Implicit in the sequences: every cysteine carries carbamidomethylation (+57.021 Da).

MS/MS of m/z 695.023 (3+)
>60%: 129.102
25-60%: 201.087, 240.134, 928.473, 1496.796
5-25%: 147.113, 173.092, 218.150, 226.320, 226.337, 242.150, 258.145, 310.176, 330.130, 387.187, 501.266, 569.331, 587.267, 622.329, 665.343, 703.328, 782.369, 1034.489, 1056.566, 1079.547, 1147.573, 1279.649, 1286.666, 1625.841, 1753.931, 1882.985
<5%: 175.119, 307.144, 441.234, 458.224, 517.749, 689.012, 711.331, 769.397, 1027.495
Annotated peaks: y1-H2O = 129.10; y9 = 928.47; y14 = 1496.80; internal-EK-H2O = 240.13; b2 = 201.09; a2 = 173.09; y1 = 147.11; y2 = 218.15; b5 = 587.27; y15 = 1625.84; y10 = 1056.57; y5 = 501.27; y12 = 1286.67; y7 = 703.33; internal-EK = 258.15; y16 = 1753.93; internal-PLTEK = 569.33; y4-NH3 = 387.19; b3 = 330.13; y17 = 1882.99; internal-EPLT = 441.23; b4 = 458.22; b9 = 1027.50
First choice: AEEKEPLTEKPKDSPGEAK
Posterior probability: 99%
Modified residues: none; Elemental formula: C89H147N23O34; Backbone bonds with an ion: 11 of 18; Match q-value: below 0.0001; From protein: Neurofilament heavy polypeptide (Nefh, P16884); Protein positions: 924-942; Measured neutral mass: 2082.047 Da; Stretches of unproven order: A1-E2, P6-L7, T8-E9, P11-K12, D13-S14, P15-E17

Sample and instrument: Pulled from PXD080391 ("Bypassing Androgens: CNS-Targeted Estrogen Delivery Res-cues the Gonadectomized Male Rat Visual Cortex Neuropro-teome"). Taxonomy: Rattus norvegicus. Sample conditions: strain: Brown Norway; material: visual cortex. Proteolysis: trypsin. Acquisition was done on Orbitrap Exploris 480.